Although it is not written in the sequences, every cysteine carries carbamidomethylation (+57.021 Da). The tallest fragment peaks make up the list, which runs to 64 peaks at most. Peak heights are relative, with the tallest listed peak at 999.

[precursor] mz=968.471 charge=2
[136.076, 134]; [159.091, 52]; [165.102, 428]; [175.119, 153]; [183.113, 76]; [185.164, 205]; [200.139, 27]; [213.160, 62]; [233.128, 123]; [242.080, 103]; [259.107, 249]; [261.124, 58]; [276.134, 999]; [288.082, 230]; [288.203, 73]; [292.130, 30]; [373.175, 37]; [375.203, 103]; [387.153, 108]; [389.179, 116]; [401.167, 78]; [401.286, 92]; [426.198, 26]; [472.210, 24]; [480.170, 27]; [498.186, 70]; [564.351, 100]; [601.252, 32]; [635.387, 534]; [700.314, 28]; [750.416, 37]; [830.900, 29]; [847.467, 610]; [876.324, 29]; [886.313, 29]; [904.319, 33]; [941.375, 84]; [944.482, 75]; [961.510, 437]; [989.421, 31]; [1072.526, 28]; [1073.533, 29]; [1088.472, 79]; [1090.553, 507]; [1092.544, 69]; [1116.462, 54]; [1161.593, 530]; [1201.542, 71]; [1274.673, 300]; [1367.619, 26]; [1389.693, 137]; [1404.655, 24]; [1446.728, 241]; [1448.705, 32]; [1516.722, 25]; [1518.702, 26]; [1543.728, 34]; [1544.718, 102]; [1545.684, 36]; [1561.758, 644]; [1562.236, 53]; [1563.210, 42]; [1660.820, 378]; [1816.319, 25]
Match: FQVDGDLAENPDAYIIR
Match confidence: 0.99
Mods: none; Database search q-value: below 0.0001; Taxon: Streptococcus mutans; Precursor neutral mass: 1934.927 Da; Order not fixed by the main ion series: F1-Q2
Fragment annotation: 136.08 immonium Y | 175.12 y1 | 259.11 b2-NH3 | 276.13 b2 | 288.08 internal-DGD | 288.20 y2 | 375.20 b3 | 387.15 internal-VDGD | 401.17 internal-DGDL | 401.29 y3 | 564.35 y4 | 635.39 y5 | 750.42 y6 | 847.47 y7 | 944.48 y8-NH3 | 961.51 y8 | 1073.53 y9-NH3 | 1090.55 y9 | 1161.59 y10 | 1274.67 y11 | 1389.69 y12 | 1446.73 y13 | 1543.73 y14-H2O | 1544.72 y14-NH3 | 1561.76 y14 | 1660.82 y15

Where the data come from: Taxonomy: Streptococcus mutans serotype C. Proteins were digested with trypsin. The instrument was Q Exactive HF.